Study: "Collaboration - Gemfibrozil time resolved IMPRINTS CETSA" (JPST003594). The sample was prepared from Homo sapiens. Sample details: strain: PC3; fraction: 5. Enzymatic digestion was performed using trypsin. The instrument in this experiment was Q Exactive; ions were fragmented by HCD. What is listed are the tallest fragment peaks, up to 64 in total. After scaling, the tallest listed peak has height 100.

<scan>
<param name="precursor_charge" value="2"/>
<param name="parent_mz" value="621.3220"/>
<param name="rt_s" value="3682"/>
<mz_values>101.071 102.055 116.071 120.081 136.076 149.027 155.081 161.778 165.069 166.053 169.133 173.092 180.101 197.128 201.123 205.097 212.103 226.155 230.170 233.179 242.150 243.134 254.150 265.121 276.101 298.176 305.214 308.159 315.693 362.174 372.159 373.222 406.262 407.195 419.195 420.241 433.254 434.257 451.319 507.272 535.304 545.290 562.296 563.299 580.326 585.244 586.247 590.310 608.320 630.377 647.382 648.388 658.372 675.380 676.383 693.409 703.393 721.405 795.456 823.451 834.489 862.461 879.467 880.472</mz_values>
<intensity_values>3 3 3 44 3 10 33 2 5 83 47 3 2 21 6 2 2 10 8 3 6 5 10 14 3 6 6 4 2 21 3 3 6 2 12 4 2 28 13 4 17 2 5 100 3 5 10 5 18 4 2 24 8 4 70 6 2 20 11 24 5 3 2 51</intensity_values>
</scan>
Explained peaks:
563.299  b2
166.053  y1
676.383  b3
880.472  b5
169.133  internal PV-CO
120.081  immonium F
155.081  internal GP
434.257  b1
823.451  b4
648.388  a3
362.174  y3
197.128  internal PV
535.304  a2
265.121  y2
419.195  y4
795.456  a4
254.150  internal GPV
658.372  b3-H2O
305.214  intact tag
298.176  y3-CH4SO
201.123  y2-CH4SO
406.262  a1
243.134  internal EI
102.055  immonium E
862.461  b5-H2O
545.290  b2-H2O
205.097  internal FG
Interpretation: [+304.2071]-EEIFGPVM[+15.9949] (99%)
Mods: a TMTpro tag on the N-terminus and oxidation on M8 | Formula: C50[13C]7H89N9[15N]2O17S | Calculated monoisotopic mass: 1240.6334 Da | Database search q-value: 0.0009 | Precursor neutral mass: 1240.629 Da | Specificity: one end was not made by the enzyme | Order not shown by the fragments: none